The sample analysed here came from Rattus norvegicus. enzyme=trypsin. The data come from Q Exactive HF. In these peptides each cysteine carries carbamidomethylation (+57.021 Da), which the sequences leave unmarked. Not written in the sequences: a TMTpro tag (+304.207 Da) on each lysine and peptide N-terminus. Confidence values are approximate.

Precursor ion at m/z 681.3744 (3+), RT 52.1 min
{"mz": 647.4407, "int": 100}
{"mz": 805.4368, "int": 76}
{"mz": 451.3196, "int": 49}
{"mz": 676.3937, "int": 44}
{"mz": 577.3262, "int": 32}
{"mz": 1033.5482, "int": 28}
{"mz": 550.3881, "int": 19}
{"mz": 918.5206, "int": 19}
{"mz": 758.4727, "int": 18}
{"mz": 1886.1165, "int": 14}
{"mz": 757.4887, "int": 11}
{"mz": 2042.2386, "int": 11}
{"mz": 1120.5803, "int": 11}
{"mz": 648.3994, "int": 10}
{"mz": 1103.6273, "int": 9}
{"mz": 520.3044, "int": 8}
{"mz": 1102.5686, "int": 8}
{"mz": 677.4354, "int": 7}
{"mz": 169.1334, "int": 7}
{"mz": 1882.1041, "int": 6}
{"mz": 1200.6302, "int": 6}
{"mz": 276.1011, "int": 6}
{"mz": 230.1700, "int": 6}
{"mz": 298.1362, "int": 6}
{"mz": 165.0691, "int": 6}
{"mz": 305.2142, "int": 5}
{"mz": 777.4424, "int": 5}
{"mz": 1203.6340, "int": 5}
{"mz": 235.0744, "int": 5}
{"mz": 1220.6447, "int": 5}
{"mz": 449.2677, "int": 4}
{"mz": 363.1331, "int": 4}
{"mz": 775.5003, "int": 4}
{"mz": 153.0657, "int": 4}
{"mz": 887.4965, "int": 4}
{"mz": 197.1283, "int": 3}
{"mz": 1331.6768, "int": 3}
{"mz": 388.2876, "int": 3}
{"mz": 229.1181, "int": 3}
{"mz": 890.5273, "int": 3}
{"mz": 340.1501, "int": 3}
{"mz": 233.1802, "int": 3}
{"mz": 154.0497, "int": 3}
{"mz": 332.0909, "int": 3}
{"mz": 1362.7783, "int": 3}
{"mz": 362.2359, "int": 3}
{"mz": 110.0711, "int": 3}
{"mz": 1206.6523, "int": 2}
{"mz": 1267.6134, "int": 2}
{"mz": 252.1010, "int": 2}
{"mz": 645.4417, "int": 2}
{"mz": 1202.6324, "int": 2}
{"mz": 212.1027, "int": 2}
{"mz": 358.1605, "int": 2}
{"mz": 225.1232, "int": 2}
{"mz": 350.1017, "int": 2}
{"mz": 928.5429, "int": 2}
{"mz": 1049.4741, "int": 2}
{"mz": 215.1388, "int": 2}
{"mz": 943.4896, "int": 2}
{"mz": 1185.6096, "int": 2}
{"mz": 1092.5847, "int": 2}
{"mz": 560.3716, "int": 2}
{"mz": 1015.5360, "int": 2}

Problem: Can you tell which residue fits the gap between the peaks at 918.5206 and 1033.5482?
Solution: The separation is 115.0276, consistent with asparagine (N) with deamidation at residue mass 115.0269.

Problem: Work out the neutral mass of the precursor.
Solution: 2041.101 Da; that is (m/z − 1.00728) times 3.

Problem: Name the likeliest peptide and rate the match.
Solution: GSAGVELN[+0.9840]SM[+15.9949]QPVK - 99%

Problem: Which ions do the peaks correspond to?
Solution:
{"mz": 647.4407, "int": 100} y3
{"mz": 805.4368, "int": 76} b6
{"mz": 451.3196, "int": 49} y1
{"mz": 676.3937, "int": 44} b5
{"mz": 577.3262, "int": 32} b4
{"mz": 1033.5482, "int": 28} b8
{"mz": 550.3881, "int": 19} y2
{"mz": 918.5206, "int": 19} b7
{"mz": 758.4727, "int": 18} y4-NH3
{"mz": 1886.1165, "int": 14} unknown
{"mz": 757.4887, "int": 11} y4-H2O
{"mz": 2042.2386, "int": 11} unknown
{"mz": 1120.5803, "int": 11} b9
{"mz": 648.3994, "int": 10} a5
{"mz": 1103.6273, "int": 9} unknown
{"mz": 520.3044, "int": 8} b3
{"mz": 1102.5686, "int": 8} b9-H2O
{"mz": 677.4354, "int": 7} unknown
{"mz": 169.1334, "int": 7} int. PV-CO
{"mz": 1882.1041, "int": 6} unknown
{"mz": 1200.6302, "int": 6} unknown
{"mz": 276.1011, "int": 6} int. M[+15.9949]Q
{"mz": 230.1700, "int": 6} unknown
{"mz": 298.1362, "int": 6} unknown
{"mz": 165.0691, "int": 6} unknown
{"mz": 305.2142, "int": 5} tag ion
{"mz": 777.4424, "int": 5} a6
{"mz": 1203.6340, "int": 5} unknown
{"mz": 235.0744, "int": 5} int. SM[+15.9949]
{"mz": 1220.6447, "int": 5} y8-NH3
{"mz": 449.2677, "int": 4} b2
{"mz": 363.1331, "int": 4} int. SM[+15.9949]Q
{"mz": 775.5003, "int": 4} y4
{"mz": 153.0657, "int": 4} unknown
{"mz": 887.4965, "int": 4} unknown
{"mz": 197.1283, "int": 3} int. PV
{"mz": 1331.6768, "int": 3} b11-CH4SO
{"mz": 388.2876, "int": 3} unknown
{"mz": 229.1181, "int": 3} int. VE
{"mz": 890.5273, "int": 3} a7
{"mz": 340.1501, "int": 3} int. ELN[+0.9840]-H2O
{"mz": 233.1802, "int": 3} unknown
{"mz": 154.0497, "int": 3} unknown
{"mz": 332.0909, "int": 3} int. N[+0.9840]SM[+15.9949]-H2O
{"mz": 1362.7783, "int": 3} unknown
{"mz": 362.2359, "int": 3} b1
{"mz": 110.0711, "int": 3} unknown
{"mz": 1206.6523, "int": 2} unknown
{"mz": 1267.6134, "int": 2} b10
{"mz": 252.1010, "int": 2} unknown
{"mz": 645.4417, "int": 2} unknown
{"mz": 1202.6324, "int": 2} unknown
{"mz": 212.1027, "int": 2} unknown
{"mz": 358.1605, "int": 2} int. ELN[+0.9840]
{"mz": 225.1232, "int": 2} unknown
{"mz": 350.1017, "int": 2} int. N[+0.9840]SM[+15.9949]
{"mz": 928.5429, "int": 2} unknown
{"mz": 1049.4741, "int": 2} unknown
{"mz": 215.1388, "int": 2} unknown
{"mz": 943.4896, "int": 2} unknown
{"mz": 1185.6096, "int": 2} unknown
{"mz": 1092.5847, "int": 2} a9
{"mz": 560.3716, "int": 2} unknown
{"mz": 1015.5360, "int": 2} b8-H2O

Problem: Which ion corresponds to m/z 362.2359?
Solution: The m/z 362.2359 peak is b1, meaning the first residue (G), charge 1+.

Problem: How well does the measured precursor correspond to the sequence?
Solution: m/z calculated: 681.3743. Resulting error: +0.1 ppm.